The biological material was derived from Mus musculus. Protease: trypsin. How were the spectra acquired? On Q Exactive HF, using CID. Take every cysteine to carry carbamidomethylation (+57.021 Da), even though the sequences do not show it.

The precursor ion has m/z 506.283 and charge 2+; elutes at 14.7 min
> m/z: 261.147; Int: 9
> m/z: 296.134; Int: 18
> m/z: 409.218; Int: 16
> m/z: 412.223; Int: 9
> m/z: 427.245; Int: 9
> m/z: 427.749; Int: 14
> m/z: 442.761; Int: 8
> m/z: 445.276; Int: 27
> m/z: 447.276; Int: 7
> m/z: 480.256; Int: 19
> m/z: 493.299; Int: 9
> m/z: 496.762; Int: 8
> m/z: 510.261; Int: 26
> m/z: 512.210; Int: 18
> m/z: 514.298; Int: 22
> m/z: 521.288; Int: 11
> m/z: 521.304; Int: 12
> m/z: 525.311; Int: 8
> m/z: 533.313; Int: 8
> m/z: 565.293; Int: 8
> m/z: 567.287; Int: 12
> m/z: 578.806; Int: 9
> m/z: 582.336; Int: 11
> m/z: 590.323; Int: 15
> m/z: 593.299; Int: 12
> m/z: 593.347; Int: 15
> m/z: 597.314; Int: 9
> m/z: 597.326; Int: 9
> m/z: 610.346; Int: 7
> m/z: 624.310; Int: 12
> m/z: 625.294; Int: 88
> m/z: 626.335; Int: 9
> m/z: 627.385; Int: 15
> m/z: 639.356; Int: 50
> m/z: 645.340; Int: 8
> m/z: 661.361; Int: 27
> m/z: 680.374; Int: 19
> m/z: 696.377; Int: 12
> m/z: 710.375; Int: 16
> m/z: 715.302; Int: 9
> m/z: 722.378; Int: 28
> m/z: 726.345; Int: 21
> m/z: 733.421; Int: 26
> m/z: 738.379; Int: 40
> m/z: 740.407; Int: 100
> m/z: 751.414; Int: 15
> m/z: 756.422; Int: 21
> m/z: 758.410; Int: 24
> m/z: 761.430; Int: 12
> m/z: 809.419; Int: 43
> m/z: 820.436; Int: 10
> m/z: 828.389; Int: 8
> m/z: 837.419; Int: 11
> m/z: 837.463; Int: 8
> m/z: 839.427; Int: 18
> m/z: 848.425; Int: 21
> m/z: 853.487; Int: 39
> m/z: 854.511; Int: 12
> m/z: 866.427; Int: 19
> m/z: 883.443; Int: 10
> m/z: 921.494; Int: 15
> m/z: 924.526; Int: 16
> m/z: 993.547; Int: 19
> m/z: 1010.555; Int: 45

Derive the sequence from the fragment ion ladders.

The precursor ion (m/z 506.283, charge 2+) has a neutral mass of 1010.551 Da.

y ladder as read from the C-terminus, with water plus a proton (19.018) as the base:
y(n) 445.276: +426.258 = residues left unassigned
y(n) 582.336: +137.060 = H
y(n) 639.356: +57.020 = G
y(n) 740.407: +101.051 = T
y(n) 853.487: +113.080 = L/I
y(n) 924.526: +71.039 = A
From: last y ion; to: whole peptide (MH+); difference: 87.03 = S

Reading from the N-terminal end, the b series starts at a proton (1.007):
b(n) 567.287: +566.280 = residues left unassigned
b(n) 680.374: +113.087 = L/I
b(n) 751.414: +71.040 = A
MH+ less water exceeds the last b ion by 242.13, corresponding to a gap, perhaps E + L/I, or K + N

The steps fix SALTGHLA[gap 242.13], where a mass stands for residues that they leave open. Each L may be isoleucine.

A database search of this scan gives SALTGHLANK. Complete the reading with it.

242.13 = NK (calculated 242.138)
Its calculated mass is 1010.551 Da, and the precursor gives 1010.551.

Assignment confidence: 0.99
Peaks accounted for: 296.134 [int(TGH)]; 409.218 [int(LTGH)]; 412.223 [b5-H2O]; 427.245 [y8 2+]; 445.276 [y4]; 567.287 [b6]; 582.336 [y5]; 639.356 [y6]; 680.374 [b7]; 740.407 [y7]; 751.414 [b8]; 848.425 [b9-NH3]; 853.487 [y8]; 924.526 [y9]